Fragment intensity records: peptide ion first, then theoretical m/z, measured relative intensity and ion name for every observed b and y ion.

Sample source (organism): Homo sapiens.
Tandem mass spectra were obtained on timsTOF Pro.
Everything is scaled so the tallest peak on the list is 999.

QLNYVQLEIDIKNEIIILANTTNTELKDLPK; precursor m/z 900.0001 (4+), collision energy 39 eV
242.150, 329 <b2>
357.250, 155 <y3>
472.277, 461 <y4>
519.256, 233 <b4>
713.456, 66 <y6>
722.886, 269 <y13^2>
746.383, 120 <b6>
779.428, 999 <y14^2>
835.970, 191 <y15^2>
842.498, 215 <y7>
943.546, 174 <y8>
949.054, 508 <y17^2>
1057.589, 174 <y9>
1070.597, 269 <y19^2>
1158.636, 209 <y10>
1248.700, 233 <y22^2>
1259.684, 60 <y11>
1305.242, 359 <y23^2>
1369.763, 197 <y24^2>
1373.727, 60 <y12>
1444.764, 215 <y13>
1670.932, 66 <y15>

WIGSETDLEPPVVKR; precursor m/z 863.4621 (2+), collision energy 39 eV
303.214, 252 <y2>
357.192, 198 <b3>
402.282, 468 <y3>
444.224, 171 <b4>
598.404, 594 <y5>
674.314, 171 <b6>
695.456, 171 <y6>
789.341, 639 <b7>
824.499, 477 <y7>
902.425, 81 <b8>
1031.468, 198 <b9>
1052.610, 450 <y9>
1282.700, 999 <y11>
1426.754, 180 <y13>

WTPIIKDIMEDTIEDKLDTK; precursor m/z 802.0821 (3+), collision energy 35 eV
288.134, 363 <b2>
302.687, 772 <y5^2>
363.187, 545 <y3>
385.187, 484 <b3>
498.271, 303 <b4>
604.366, 999 <y5>
719.393, 999 <y6>
848.436, 923 <y7>
961.520, 318 <y8>
1010.530, 439 <y17^2>
1059.056, 726 <y18^2>
1079.043, 151 <b18^2>
1306.637, 575 <y11>

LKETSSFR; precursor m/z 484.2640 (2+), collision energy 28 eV
242.186, 277 <b2>
409.219, 366 <y3>
472.277, 120 <b4>
496.251, 303 <y4>
597.299, 999 <y5>
726.342, 748 <y6>
854.437, 220 <y7>

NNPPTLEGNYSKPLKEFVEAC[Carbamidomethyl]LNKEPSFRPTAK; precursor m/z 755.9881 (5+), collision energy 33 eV
229.093, 799 <b2>
326.146, 966 <b3>
452.256, 910 <y8^2>
637.846, 855 <y11^2>
658.318, 255 <b12^2>
706.844, 999 <b13^2>
903.505, 278 <y8>
965.489, 411 <b17^2>
1032.547, 255 <y9>
1062.033, 500 <y18^2>
1295.197, 289 <y22^2>

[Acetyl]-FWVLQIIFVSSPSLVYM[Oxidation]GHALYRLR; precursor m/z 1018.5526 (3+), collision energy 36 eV
716.377, 744 <b5>
942.545, 450 <b7>
1056.557, 901 <y18^2>
1113.099, 881 <y19^2>
1169.641, 920 <y20^2>
1224.145, 999 <b21^2>
1233.670, 176 <y21^2>
1290.212, 666 <y22^2>
1383.727, 176 <b23^2>
1440.270, 960 <b24^2>

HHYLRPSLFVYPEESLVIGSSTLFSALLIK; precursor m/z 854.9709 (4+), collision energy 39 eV
260.197, 379 <y2>
373.281, 77 <y3>
486.365, 181 <y4>
557.402, 207 <y5>
576.309, 500 <b9^2>
590.353, 508 <y11^2>
625.843, 103 <b10^2>
644.434, 680 <y6>
675.406, 190 <y13^2>
707.374, 999 <b5>
707.375, 517 <b11^2>
791.503, 836 <y7>
820.423, 620 <b13^2>
904.587, 396 <y8>
928.460, 456 <b15^2>
985.002, 887 <b16^2>
1005.634, 215 <y9>
1034.536, 413 <b17^2>
1091.078, 164 <b18^2>
1092.666, 388 <y10>
1179.698, 164 <y11>
1236.720, 586 <y12>
1250.679, 86 <b10>
1257.145, 491 <b22^2>
1313.687, 396 <b23^2>
1349.804, 284 <y13>
1413.743, 95 <b11>
1448.872, 207 <y14>
1639.838, 422 <b13>

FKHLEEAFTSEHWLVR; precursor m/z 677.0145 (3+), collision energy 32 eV
276.171, 516 <b2>
355.708, 491 <y5^2>
387.271, 208 <y3>
392.703, 766 <b6^2>
413.230, 333 <b3>
420.230, 325 <y6^2>
428.222, 799 <b7^2>
463.746, 666 <y7^2>
501.756, 508 <b8^2>
514.270, 450 <y8^2>
526.314, 541 <b4>
573.351, 433 <y4>
595.796, 400 <b10^2>
623.322, 841 <y10^2>
660.317, 308 <b11^2>
687.844, 758 <y11^2>
710.410, 508 <y5>
728.846, 83 <b12^2>
752.365, 991 <y12^2>
808.907, 999 <y13^2>
821.886, 624 <b13^2>
839.452, 500 <y6>
855.436, 191 <b7>
877.436, 541 <y14^2>
878.428, 350 <b14^2>
926.484, 458 <y7>
1027.532, 241 <y8>
1103.552, 366 <b9>
1174.600, 75 <y9>
1245.637, 391 <y10>
1319.627, 441 <b11>
1503.723, 275 <y12>
1616.807, 175 <y13>

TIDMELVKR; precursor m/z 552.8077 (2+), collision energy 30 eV
215.139, 743 <b2>
303.214, 397 <y2>
330.166, 999 <b3>
402.282, 704 <y3>
461.206, 115 <b4>
515.366, 781 <y4>
644.409, 474 <y5>
703.333, 768 <b6>
775.449, 730 <y6>
890.476, 577 <y7>
1003.560, 435 <y8>

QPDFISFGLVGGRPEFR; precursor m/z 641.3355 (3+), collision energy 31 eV
322.187, 484 <y2>
544.304, 649 <y10^2>
548.283, 566 <y4>
617.838, 587 <y11^2>
661.354, 999 <y12^2>
717.896, 103 <y13^2>
848.944, 556 <y15^2>
892.420, 330 <b8>
897.470, 227 <y16^2>

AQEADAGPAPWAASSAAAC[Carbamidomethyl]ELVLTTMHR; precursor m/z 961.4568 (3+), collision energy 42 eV
200.103, 999 <b2>
312.178, 175 <y2>
329.146, 400 <b3>
400.183, 333 <b4>
443.218, 333 <y3>
515.210, 400 <b5>
544.266, 491 <y4>
550.300, 316 <y9^2>
586.247, 333 <b6>
630.315, 258 <y10^2>
643.268, 233 <b7>
645.314, 308 <y5>
701.352, 341 <y12^2>
758.398, 75 <y6>
811.358, 375 <b9>
857.466, 425 <y7>
894.940, 350 <y17^2>
970.550, 200 <y8>
1036.506, 774 <y19^2>
1072.025, 575 <y20^2>
1094.490, 291 <b11>
1099.593, 158 <y9>
1120.551, 558 <y21^2>
1149.062, 691 <y22^2>
1184.580, 166 <y23^2>
1242.094, 458 <y24^2>
1259.624, 624 <y10>
1277.613, 416 <y25^2>
1323.596, 458 <b14>
1330.661, 524 <y11>
1342.134, 425 <y26^2>
1401.698, 366 <y12>
1481.666, 158 <b16>
1559.767, 341 <y14>